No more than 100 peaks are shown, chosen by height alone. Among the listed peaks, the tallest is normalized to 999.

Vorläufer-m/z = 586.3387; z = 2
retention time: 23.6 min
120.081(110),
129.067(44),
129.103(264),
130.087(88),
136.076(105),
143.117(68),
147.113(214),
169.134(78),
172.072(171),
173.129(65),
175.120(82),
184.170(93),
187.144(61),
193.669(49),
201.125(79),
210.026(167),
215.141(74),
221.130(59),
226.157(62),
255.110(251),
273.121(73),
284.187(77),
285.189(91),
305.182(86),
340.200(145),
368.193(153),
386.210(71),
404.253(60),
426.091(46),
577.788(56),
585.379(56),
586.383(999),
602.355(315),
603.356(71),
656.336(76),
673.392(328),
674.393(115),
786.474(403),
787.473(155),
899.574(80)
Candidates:
1. (cam)-GGTILAPTVSAK, 0.70
Measured neutral mass: 1170.663 Da
Ion assignments:
147.113 y1
305.182 y3
404.253 y4
602.355 y6
673.392 y7
786.474 y8
899.574 y9
172.072 b2
273.121 b3
386.210 b4
129.103 y1-H2O
130.087 y1-NH3
201.125 y2-NH3
255.110 b3-H2O
368.193 b4-H2O
187.144 TI-CO internal
215.141 TI internal
603.356 y6 iso1
674.393 y7 iso1
787.473 y8 iso1

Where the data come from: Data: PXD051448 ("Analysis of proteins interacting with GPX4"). The sample originates from Homo sapiens. Sample details: strain: A375; material: cell lysate; genotype: overexpression of Flag-GPX4; extract: anti-Flag immunoprecipitation. enzyme=trypsin. The instrument was LTQ Orbitrap, and the fragmentation method was HCD.